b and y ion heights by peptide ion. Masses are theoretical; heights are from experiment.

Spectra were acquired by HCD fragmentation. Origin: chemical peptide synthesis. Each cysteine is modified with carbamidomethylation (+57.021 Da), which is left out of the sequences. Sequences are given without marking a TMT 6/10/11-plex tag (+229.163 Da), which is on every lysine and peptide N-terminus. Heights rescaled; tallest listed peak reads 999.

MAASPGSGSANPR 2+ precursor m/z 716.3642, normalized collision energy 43
(175.119, 240) "y_1"
(272.172, 659) "y_2"
(361.211, 999) "b_1"
(386.215, 50) "y_3"
(432.248, 849) "b_2"
(503.285, 769) "b_3"
(590.317, 929) "b_4"
(601.305, 90) "y_6"
(688.337, 50) "y_7"
(744.391, 150) "b_6"
(745.359, 110) "y_8"
(831.423, 80) "b_7"
(842.411, 539) "y_9"
(888.445, 110) "b_8"
(929.444, 240) "y_10"
(975.477, 120) "b_9"
(1000.481, 250) "y_11"
(1046.514, 70) "b_10"
(1071.518, 350) "y_12"
(1160.557, 60) "b_11"

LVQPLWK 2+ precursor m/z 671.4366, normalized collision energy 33
(343.254, 609) "b_1"
(376.276, 320) "y_1"
(386.750, 30) "y_4^2+"
(442.323, 589) "b_2"
(562.355, 270) "y_2"
(570.381, 899) "b_3"
(667.434, 30) "b_4"
(675.439, 70) "y_3"
(772.492, 999) "y_4"
(780.518, 130) "b_5"
(900.550, 200) "y_5"
(966.597, 70) "b_6"
(999.619, 240) "y_6"

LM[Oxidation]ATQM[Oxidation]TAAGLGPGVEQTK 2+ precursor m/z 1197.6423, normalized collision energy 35
(343.254, 330) "b_1"
(376.276, 430) "y_1"
(477.323, 340) "y_2"
(490.290, 140) "b_2"
(561.327, 90) "b_3"
(605.382, 330) "y_3"
(662.374, 120) "b_4"
(734.425, 390) "y_4"
(790.433, 150) "b_5"
(833.493, 80) "y_5"
(890.514, 70) "y_6"
(937.468, 50) "b_6"
(987.567, 649) "y_7"
(1038.516, 40) "b_7"
(1044.589, 999) "y_8"
(1157.673, 230) "y_9"
(1180.590, 90) "b_9"
(1214.694, 509) "y_10"
(1237.612, 40) "b_10"
(1285.731, 380) "y_11"
(1350.696, 50) "b_11"
(1356.768, 330) "y_12"
(1407.717, 30) "b_12"
(1457.816, 180) "y_13"
(1789.903, 30) "b_16"

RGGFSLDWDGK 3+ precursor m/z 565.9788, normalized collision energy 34
(367.711, 60) "b_5^2+"
(376.276, 30) "y_1"
(424.253, 50) "b_6^2+"
(433.297, 340) "y_2"
(481.766, 999) "b_7^2+"
(548.324, 290) "y_3"
(574.806, 70) "b_8^2+"
(632.320, 250) "b_9^2+"
(734.415, 240) "b_5"
(847.499, 10) "b_6"
(849.430, 50) "y_5"
(962.526, 70) "b_7"